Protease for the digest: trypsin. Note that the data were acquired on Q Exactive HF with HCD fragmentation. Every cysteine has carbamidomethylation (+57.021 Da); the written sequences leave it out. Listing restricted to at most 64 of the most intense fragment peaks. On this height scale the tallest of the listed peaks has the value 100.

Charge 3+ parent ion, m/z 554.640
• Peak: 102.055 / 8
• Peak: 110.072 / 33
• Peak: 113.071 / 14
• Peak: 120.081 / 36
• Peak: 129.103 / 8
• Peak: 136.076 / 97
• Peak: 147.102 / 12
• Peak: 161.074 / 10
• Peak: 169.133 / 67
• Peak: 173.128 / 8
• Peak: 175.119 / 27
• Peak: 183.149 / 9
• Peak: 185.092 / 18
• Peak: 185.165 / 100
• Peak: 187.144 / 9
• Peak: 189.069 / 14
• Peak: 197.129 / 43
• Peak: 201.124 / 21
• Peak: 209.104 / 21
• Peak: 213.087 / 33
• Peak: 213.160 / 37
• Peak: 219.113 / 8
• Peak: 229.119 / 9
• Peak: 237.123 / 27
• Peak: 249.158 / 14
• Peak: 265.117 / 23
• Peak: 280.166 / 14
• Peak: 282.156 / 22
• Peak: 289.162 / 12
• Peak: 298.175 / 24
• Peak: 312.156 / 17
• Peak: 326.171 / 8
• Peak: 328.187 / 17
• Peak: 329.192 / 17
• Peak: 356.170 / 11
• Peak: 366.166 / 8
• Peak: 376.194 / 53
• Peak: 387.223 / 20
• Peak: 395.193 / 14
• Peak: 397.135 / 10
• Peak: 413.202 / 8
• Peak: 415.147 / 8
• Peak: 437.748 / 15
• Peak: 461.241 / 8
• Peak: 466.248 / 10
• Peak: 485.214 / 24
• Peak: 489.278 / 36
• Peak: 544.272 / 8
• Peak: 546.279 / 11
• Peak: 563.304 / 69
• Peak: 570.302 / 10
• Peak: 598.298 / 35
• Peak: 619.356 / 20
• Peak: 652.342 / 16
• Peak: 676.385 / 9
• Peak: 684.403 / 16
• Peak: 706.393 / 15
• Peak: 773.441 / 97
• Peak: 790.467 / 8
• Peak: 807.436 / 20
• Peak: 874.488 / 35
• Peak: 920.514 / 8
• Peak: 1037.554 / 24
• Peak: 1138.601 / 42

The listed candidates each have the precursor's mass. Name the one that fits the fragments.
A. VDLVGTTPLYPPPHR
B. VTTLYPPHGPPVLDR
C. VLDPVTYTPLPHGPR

Answer C: VLDPVTYTPLPHGPR.

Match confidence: confident
Peak annotations: immonium H 110.072 | immonium Y 136.076 | PV-CO internal 169.133 | VT-CO internal 173.128 | y1 175.119 | DP-CO internal 185.092 | a2 185.165 | PV internal 197.129 | VT internal 201.124 | DP internal 213.087 | b2 213.160 | LD internal 229.119 | TY-CO internal 237.123 | TY internal 265.117 | PVT-H2O internal 280.166 | y5^2+ 282.156 | PVT internal 298.175 | DPV internal 312.156 | LDP internal 326.171 | b3 328.187 | y3 329.192 | TYT internal 366.166 | y7^2+ 387.223 | DPVT internal 413.202 | y8^2+ 437.748 | PVTY internal 461.241 | y4 466.248 | y5-NH3 546.279 | y5 563.304 | y6 676.385 | y7 773.441 | y8 874.488 | y9 1037.554 | y10 1138.601